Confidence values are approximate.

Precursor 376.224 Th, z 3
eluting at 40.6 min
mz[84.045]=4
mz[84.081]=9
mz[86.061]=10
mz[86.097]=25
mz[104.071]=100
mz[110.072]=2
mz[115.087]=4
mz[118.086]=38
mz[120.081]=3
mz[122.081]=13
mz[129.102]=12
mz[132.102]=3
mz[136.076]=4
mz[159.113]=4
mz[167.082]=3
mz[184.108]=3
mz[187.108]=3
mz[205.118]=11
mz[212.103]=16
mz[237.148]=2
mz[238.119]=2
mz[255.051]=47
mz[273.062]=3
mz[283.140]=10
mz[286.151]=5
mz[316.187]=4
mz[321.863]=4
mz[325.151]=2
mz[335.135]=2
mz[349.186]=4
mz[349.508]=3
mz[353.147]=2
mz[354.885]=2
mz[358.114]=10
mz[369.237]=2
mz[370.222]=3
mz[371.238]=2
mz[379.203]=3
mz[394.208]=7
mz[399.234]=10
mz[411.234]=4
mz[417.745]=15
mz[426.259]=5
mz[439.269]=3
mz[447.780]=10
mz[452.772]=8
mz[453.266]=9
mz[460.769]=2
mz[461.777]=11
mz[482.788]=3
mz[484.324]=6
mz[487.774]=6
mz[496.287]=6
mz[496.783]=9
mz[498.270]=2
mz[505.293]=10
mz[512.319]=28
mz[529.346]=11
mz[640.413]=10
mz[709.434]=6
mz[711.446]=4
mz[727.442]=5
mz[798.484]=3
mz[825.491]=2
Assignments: y1 at 118.086 | b4 at 512.319 | imm(L/I) at 86.097 | b7-NH3^2+ at 417.745 | y2 at 205.118 | b8^2+ at 461.777 | b3 at 399.234 | b5 at 640.413 | b9^2+ at 505.293 | int. PNA at 283.140 | b9-NH3^2+ at 496.783 | b8-NH3^2+ at 453.266 | imm(K-NH3) at 84.081 | b8-H2O^2+ at 452.772 | a4 at 484.324 | b9-H2O^2+ at 496.287 | b2 at 286.151 | b7^2+ at 426.259 | int. KPNA at 411.234 | imm(E-H2O) at 84.045 | y2-H2O at 187.108 | parent-H2O^3+ at 370.222 | b6^2+ at 369.237 | a3 at 371.238
Candidates: {"RELLKPNASV": "high, 99%"}
Monoisotopic mass: 1125.6506 Da | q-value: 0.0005 | From protein: 26S proteasome regulatory subunit 6B (PSMC4, P43686) | Protein positions: 121-130

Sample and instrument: This one is from Homo sapiens. Sample details: strain: HMy2.C1R transfected with HLA-B*40:02; material: B lymphoblastoid cells; extract: HLA class I-bound peptides (W6/32 immunoaffinity, acid elution). Measurement was carried out with no protease digestion. The mass spectrometer used was Q Exactive, with HCD as the fragmentation method.